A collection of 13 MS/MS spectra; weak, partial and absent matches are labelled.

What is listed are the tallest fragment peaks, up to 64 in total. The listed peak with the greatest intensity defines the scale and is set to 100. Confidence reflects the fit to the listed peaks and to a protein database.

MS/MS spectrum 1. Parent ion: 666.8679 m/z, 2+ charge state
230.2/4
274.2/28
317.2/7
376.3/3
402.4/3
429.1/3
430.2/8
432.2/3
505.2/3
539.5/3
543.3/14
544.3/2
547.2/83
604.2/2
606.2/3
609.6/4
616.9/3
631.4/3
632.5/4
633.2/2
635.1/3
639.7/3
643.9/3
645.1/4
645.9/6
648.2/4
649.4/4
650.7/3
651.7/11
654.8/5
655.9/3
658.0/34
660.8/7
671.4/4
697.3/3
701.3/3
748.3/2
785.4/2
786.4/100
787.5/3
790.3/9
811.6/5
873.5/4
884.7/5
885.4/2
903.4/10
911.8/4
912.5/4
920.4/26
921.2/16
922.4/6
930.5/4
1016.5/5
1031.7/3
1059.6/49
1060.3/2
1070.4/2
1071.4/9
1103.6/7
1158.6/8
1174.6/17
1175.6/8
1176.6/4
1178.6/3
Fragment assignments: 274.2 y2, 317.2 b1, 430.2 b2, 543.3 b3, 544.3 b3 iso1, 547.2 y5, 658.0 precursor-H2O²⁺, 671.4 b4, 786.4 b5, 787.5 b5 iso1, 790.3 y7, 873.5 b6, 885.4 y8-H2O, 903.4 y8, 912.5 b7-H2O, 930.5 b7, 1016.5 y9, 1059.6 b8, 1158.6 b9
Peptide call: [+229.1629]-SLLQDSGEVR (confidence 0.99)
Monoisotopic mass: 1331.7248 Da | Neutral mass: 1331.721 Da | Specificity: one end was not made by the enzyme

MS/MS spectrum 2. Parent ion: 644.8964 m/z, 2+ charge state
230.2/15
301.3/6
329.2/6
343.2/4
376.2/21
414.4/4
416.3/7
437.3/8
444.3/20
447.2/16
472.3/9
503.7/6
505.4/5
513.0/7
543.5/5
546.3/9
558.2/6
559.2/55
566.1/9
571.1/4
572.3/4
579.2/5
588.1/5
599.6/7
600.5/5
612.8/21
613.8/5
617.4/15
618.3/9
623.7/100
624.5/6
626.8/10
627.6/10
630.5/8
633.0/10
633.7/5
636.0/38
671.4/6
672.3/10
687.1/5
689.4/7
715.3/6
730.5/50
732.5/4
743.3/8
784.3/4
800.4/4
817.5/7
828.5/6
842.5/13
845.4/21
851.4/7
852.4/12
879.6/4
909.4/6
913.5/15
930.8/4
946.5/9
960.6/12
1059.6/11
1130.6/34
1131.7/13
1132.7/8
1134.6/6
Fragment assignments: 301.3 a1, 329.2 b1, 376.2 y1, 416.3 a2, 444.3 b2, 447.2 y2, 546.3 y3, 559.2 b3, 617.4 y4, 636.0 precursor-H2O²⁺, 672.3 b4, 730.5 y5, 743.3 b5, 828.5 y6-NH3, 842.5 b6, 845.4 y6, 913.5 b7, 960.6 y7
Peptide call: [+229.1629]-VDDIAVAK[+229.1629] (confidence 0.99)
Monoisotopic mass: 1287.7804 Da | Neutral mass: 1287.778 Da | Specificity: one end was not made by the enzyme

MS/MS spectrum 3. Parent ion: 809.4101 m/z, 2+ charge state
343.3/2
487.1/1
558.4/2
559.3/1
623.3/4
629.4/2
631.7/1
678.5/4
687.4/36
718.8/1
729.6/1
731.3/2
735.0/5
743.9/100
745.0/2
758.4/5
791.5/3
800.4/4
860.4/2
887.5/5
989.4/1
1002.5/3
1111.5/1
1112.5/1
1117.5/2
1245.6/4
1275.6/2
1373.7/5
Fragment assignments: 343.3 b1, 558.4 b3, 629.4 b4, 758.4 b5, 800.4 precursor-H2O²⁺, 887.5 b6, 1002.5 b7, 1245.6 b9, 1275.6 y11, 1373.7 b10
Peptide call: [+229.1629]-ISQAEEDDQQLL (confidence 0.90)
Monoisotopic mass: 1616.8096 Da | Taxon: Rattus norvegicus | Neutral mass: 1616.806 Da | Specificity: one end was not made by the enzyme

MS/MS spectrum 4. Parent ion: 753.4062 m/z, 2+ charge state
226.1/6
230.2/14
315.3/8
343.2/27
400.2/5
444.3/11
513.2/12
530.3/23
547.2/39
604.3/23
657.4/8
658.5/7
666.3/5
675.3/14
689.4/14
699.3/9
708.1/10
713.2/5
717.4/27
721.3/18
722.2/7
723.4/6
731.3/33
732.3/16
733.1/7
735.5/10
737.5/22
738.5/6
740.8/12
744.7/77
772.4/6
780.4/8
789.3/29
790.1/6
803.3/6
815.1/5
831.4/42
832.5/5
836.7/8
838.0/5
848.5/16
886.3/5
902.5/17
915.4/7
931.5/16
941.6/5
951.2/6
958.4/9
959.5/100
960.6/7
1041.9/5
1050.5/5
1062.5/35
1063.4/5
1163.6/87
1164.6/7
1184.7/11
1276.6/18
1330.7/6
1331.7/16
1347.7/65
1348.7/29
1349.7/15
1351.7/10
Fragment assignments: 315.3 a1, 343.2 b1, 444.3 b2, 530.3 y4-NH3, 547.2 y4, 604.3 b3, 657.4 y5-H2O, 675.3 y5, 689.4 a4, 699.3 b4-H2O, 717.4 b4, 744.7 precursor-H2O²⁺, 772.4 y6-NH3, 789.3 y6, 790.1 y6 iso1, 831.4 b5, 832.5 b5 iso1, 902.5 y7, 931.5 a6, 941.6 b6-H2O, 959.5 b6, 960.6 b6 iso1, 1062.5 y8, 1063.4 y8 iso1, 1163.6 y9, 1164.6 y9 iso1, 1184.7 b8, 1331.7 b9
Peptide call: [+229.1629]-LTC[+57.0215]INQPQFR (confidence 0.99)
Monoisotopic mass: 1504.8023 Da | Neutral mass: 1504.798 Da | Specificity: one end was not made by the enzyme

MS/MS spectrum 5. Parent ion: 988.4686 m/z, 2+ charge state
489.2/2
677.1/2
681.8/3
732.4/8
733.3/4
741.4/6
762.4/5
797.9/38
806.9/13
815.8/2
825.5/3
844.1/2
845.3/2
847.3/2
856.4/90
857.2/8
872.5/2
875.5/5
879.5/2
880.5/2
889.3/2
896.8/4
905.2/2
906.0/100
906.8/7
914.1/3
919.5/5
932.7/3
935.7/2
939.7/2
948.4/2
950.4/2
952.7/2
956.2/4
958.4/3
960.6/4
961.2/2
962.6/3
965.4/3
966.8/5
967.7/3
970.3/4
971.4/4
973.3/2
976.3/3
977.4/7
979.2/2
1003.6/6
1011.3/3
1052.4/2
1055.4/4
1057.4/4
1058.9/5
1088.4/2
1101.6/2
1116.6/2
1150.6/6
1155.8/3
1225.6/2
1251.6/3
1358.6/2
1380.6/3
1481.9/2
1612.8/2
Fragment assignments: 762.4 b4, 847.3 a5, 875.5 b5, 932.7 b6, 1003.6 b7, 1150.6 b8, 1251.6 b9, 1380.6 b10, 1612.8 b12
Peptide call: [+229.1629]-QC[+57.0215]EDLGAFTETMVVF (confidence 0.90)
Monoisotopic mass: 1974.9270 Da | Taxon: Rattus norvegicus | Neutral mass: 1974.923 Da | Specificity: one end was not made by the enzyme

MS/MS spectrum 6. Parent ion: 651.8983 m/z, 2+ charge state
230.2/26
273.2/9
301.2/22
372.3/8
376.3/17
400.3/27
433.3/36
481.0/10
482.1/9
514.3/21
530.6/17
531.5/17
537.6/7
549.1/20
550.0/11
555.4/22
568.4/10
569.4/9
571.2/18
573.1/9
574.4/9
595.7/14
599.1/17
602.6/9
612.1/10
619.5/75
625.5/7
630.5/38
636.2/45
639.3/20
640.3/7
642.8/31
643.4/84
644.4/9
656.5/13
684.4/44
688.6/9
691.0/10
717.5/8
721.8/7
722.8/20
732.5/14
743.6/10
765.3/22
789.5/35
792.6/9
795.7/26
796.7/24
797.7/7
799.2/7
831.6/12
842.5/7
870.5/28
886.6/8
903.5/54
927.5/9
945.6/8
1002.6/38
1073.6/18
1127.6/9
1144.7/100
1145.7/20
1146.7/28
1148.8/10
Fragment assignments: 273.2 a1, 301.2 b1, 372.3 a2, 376.3 y1, 400.3 b2, 433.3 y2, 514.3 b3, 571.2 b4, 619.5 y3, 642.8 precursor-H2O²⁺, 656.5 a5, 684.4 b5, 732.5 y4, 789.5 y5, 842.5 a6, 870.5 b6, 886.6 y6-NH3, 903.5 y6, 927.5 b7, 1002.6 y7
Peptide call: [+229.1629]-AVNGLWGK[+229.1629] (confidence 0.99)
Monoisotopic mass: 1301.7862 Da | Neutral mass: 1301.782 Da | Specificity: one end was not made by the enzyme

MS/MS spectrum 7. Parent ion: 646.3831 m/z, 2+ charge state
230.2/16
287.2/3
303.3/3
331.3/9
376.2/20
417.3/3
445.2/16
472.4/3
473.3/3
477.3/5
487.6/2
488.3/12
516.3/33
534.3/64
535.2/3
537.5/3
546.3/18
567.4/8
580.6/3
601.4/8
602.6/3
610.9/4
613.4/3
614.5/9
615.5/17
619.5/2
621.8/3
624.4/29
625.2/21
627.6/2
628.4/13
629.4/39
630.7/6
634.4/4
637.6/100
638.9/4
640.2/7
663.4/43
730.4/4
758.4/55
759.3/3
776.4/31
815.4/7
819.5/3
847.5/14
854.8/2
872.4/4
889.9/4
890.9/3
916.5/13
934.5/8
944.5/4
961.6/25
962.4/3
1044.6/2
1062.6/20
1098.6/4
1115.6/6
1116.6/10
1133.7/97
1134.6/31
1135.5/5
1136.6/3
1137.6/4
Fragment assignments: 303.3 a1, 331.3 b1, 376.2 y1, 417.3 a2, 445.2 b2, 477.3 y2, 488.3 a3, 516.3 b3, 534.3 y3, 535.2 y3 iso1, 601.4 a4, 629.4 b4, 637.6 precursor-H2O²⁺, 663.4 y4, 758.4 b5, 776.4 y5, 815.4 b6, 847.5 y6, 916.5 b7, 944.5 y7-NH3, 961.6 y7, 962.4 y7 iso1
Peptide call: [+229.1629]-TNAIEGTK[+229.1629] (confidence 0.99)
Monoisotopic mass: 1290.7549 Da | Taxon: Rattus norvegicus | Neutral mass: 1290.752 Da | Specificity: one end was not made by the enzyme

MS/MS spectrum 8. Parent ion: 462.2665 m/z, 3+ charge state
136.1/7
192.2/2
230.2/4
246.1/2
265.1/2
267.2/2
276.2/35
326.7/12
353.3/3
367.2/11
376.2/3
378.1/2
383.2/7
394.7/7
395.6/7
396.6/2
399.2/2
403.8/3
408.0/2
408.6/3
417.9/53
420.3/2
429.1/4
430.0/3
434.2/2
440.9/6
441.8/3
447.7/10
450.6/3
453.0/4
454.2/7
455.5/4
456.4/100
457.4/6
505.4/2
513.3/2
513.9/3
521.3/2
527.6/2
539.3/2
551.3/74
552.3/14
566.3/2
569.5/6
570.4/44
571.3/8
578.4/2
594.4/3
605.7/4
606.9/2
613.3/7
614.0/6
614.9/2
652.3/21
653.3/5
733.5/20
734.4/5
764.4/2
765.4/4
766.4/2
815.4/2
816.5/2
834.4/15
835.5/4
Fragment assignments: 136.1 immonium Y, 276.2 y5²⁺, 326.7 y6²⁺, 367.2 b4²⁺, 383.2 y3, 417.9 b5²⁺, 454.2 y4, 456.4 precursor-H2O³⁺, 551.3 y5, 552.3 y5 iso1, 570.4 b3 or b8²⁺, 652.3 y6, 653.3 y6 iso1, 733.5 b4, 734.4 b4 iso1, 815.4 y7, 834.4 b5, 835.5 b5 iso1
Peptide call: [+229.1629]-LNIYTPAHAR (confidence 0.99)
Monoisotopic mass: 1383.7826 Da | Neutral mass: 1383.778 Da | Specificity: one end was not made by the enzyme

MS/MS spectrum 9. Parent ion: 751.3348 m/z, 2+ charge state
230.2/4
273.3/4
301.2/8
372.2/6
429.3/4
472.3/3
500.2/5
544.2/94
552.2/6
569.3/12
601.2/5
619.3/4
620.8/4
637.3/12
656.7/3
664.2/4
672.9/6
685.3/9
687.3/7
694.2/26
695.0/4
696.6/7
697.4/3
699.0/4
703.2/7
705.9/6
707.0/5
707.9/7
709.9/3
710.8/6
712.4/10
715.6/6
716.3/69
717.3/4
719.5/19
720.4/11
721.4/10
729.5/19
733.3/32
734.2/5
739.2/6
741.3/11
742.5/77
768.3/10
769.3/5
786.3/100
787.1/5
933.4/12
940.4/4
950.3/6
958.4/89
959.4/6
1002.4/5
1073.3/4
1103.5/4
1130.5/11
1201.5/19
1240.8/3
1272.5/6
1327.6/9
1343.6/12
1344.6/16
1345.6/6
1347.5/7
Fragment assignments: 273.3 a1, 301.2 b1, 372.2 b2, 429.3 b3, 500.2 y4, 544.2 b4, 569.3 y5, 716.3 b6, 717.3 b6 iso1, 742.5 precursor-H2O²⁺, 768.3 y7-H2O, 786.3 y7, 787.1 y7 iso1, 933.4 b8, 940.4 y9-H2O, 958.4 y9, 959.4 y9 iso1, 1002.4 b9, 1103.5 b10, 1130.5 y11, 1201.5 y12, 1327.6 b12
Peptide call: [+229.1629]-AAGDGDC[+57.0215]GS[-18.0106]THSR (confidence 0.85) or anything else (confidence 0.15)
Monoisotopic mass: 1500.6578 Da | Taxon: Rattus norvegicus | Neutral mass: 1500.655 Da

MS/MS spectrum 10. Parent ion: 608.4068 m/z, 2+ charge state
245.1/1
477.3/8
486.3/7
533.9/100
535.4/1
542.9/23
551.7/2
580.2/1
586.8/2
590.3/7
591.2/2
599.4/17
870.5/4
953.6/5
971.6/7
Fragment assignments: 245.1 y2, 599.4 precursor-H2O²⁺, 870.5 b6, 953.6 b7-H2O, 971.6 b7
Peptide call: [+229.1629]-LLLSTLTLL (confidence 0.80) or anything else (confidence 0.20)
Neutral mass: 1214.799 Da

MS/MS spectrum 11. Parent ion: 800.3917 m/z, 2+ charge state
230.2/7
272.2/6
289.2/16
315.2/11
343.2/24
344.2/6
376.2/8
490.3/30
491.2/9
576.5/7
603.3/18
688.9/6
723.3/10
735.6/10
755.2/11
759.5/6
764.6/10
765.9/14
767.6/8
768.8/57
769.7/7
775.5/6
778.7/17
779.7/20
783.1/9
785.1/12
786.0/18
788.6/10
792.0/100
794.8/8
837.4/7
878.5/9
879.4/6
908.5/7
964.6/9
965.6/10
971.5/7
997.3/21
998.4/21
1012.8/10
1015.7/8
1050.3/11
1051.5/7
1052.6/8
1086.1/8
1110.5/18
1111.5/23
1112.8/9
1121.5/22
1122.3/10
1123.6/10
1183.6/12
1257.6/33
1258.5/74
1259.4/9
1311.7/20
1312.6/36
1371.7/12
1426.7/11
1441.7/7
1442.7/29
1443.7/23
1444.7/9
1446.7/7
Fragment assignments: 272.2 y2-NH3, 289.2 y2, 315.2 a1, 343.2 b1, 490.3 b2, 491.2 b2 iso1, 603.3 b3, 723.3 y6, 837.4 y7, 964.6 b6, 997.3 y8, 1110.5 y9, 1257.6 y10, 1311.7 b9
Peptide call: [+229.1629]-IFLC[+57.0215]NSSMENR (confidence 0.99)
Monoisotopic mass: 1598.7748 Da | Neutral mass: 1598.769 Da | Specificity: one end was not made by the enzyme

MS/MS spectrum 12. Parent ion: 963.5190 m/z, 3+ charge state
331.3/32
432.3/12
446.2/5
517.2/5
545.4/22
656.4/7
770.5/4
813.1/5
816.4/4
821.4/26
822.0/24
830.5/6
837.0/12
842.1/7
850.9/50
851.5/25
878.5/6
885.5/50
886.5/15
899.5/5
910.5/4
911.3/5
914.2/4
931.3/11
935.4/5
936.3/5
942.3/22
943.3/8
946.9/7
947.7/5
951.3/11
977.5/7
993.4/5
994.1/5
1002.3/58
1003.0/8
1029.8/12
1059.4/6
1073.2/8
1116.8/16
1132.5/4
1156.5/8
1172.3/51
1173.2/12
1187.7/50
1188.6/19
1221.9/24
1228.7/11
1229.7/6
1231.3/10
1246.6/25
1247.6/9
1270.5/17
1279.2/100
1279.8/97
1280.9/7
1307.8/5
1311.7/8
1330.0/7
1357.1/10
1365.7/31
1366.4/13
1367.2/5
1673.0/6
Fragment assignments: 331.3 b1 or y3, 432.3 b2, 446.2 y4, 545.4 b3, 656.4 y6, 770.5 b5, 821.4 y13²⁺, 830.5 y8, 842.1 b11-H2O²⁺, 850.9 b11²⁺, 878.5 y14²⁺, 885.5 b6, 886.5 b6 iso1, 899.5 b12²⁺, 977.5 y9, 1002.3 y16²⁺, 1029.8 b14²⁺, 1059.4 y17²⁺, 1073.2 b15²⁺, 1116.8 b16²⁺, 1132.5 b8, 1172.3 y19²⁺, 1187.7 y11, 1188.6 y11 iso1, 1221.9 b18²⁺, 1228.7 y20²⁺ or b9-H2O, 1246.6 b9, 1247.6 b9 iso1, 1279.2 y21²⁺ or b19²⁺, 1307.8 b20²⁺, 1357.1 b21²⁺
Peptide call: [+229.1629]-TTLPQDC[+57.0215]SNPK[+229.1629]PIFSSPIN[+0.9840]GVR as its M+1 isotope (confidence 0.90)
Monoisotopic mass: 2886.5315 Da | Taxon: Rattus norvegicus | Neutral mass: 2887.535 Da (M+1 peak)

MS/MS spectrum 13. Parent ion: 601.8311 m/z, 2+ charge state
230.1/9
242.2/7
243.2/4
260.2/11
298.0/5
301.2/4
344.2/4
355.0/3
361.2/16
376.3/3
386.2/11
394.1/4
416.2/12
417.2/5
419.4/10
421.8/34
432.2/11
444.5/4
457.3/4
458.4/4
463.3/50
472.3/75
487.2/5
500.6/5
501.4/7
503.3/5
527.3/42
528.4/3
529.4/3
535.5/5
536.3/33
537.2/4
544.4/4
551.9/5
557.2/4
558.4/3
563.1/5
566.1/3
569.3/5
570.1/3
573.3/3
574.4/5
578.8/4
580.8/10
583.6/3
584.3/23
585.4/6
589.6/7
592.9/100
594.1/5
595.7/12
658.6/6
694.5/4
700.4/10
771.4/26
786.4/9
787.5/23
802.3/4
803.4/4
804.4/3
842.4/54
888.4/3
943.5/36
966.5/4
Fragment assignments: 242.2 y2-H2O, 260.2 y2, 301.2 b1, 361.2 y3, 432.2 y4, 472.3 a3, 503.3 y5, 574.4 y6, 592.9 precursor-H2O²⁺, 700.4 b5, 771.4 b6, 842.4 b7, 943.5 b8
Peptide call: [+229.1629]-AAQEAAATQL (confidence 0.99)
Monoisotopic mass: 1201.6506 Da | Taxon: Rattus norvegicus | Neutral mass: 1201.648 Da | Specificity: one end was not made by the enzyme

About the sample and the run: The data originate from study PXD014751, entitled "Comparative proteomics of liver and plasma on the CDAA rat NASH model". Sample: Rattus norvegicus. Experimental condition: strain: Han Wistar (RjHan:WI); time: 12 weeks on diet; diet: CDAA and CSAA animals mixed in one TMT plex. The enzyme used for digestion was trypsin. Data were collected with CID fragmentation on Orbitrap Fusion Lumos. Fragments were measured at unit resolution, so match them within 0.5 m/z.